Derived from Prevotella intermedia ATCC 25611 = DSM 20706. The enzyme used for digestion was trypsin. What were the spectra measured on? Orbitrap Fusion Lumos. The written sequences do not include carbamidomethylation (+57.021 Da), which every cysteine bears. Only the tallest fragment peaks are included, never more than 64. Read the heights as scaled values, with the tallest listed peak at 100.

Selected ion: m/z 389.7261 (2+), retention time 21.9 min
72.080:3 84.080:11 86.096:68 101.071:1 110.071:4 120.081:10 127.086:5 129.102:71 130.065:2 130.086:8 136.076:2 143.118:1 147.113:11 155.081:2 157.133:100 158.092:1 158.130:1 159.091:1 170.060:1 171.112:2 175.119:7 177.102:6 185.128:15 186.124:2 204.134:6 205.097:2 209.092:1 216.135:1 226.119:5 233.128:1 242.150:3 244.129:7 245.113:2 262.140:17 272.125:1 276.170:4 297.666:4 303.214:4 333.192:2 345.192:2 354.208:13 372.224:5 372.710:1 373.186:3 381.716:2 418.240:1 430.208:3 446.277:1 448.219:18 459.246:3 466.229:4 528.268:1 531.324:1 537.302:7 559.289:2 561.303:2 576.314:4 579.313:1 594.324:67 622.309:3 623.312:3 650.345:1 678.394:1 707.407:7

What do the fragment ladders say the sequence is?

Converting the precursor at m/z 389.7261 (2+) to neutral mass gives 777.438 Da.

y ladder, read from the C-terminal end, beginning with water plus a proton (19.018):
y1 147.113: +128.095 = K
y2 262.140: +115.027 = D
y4 537.302: +275.162 = a gap consistent with F + K
y5 594.324: +57.022 = G
y6 707.407: +113.083 = L/I
Gap from the last y ion to MH+: 71.04 = A

Here is the b series, read from the N-terminus and starting from a proton (1.007):
b2 185.128: +184.121 = a gap consistent with A + L/I
b3 242.150: +57.022 = G

Result: ALG[gap 275.162]DK, incomplete where a mass is shown. Any L could be I.

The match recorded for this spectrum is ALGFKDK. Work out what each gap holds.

275.162: FK, 275.163 by calculation
The whole peptide comes to 777.438 Da, against 777.438 measured.

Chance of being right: 95%
What each peak is: 84.080 (K-NH3 immonium); 86.096 (L/I immonium); 120.081 (F immonium); 129.102 (y1-H2O); 130.086 (y1-NH3); 143.118 (internal-LG-CO); 147.113 (y1); 157.133 (a2); 171.112 (internal-LG); 177.102 (internal-GF-CO); 185.128 (b2); 205.097 (internal-GF); 242.150 (b3); 244.129 (y2-H2O); 245.113 (y2-NH3); 262.140 (y2); 276.170 (internal-FK); 297.666 (y5²⁺); 333.192 (internal-GFK); 354.208 (y6²⁺); 372.224 (y3-H2O); 446.277 (internal-LGFK); 448.219 (internal-GFKD); 537.302 (y4); 576.314 (y5-H2O); 594.324 (y5); 707.407 (y6)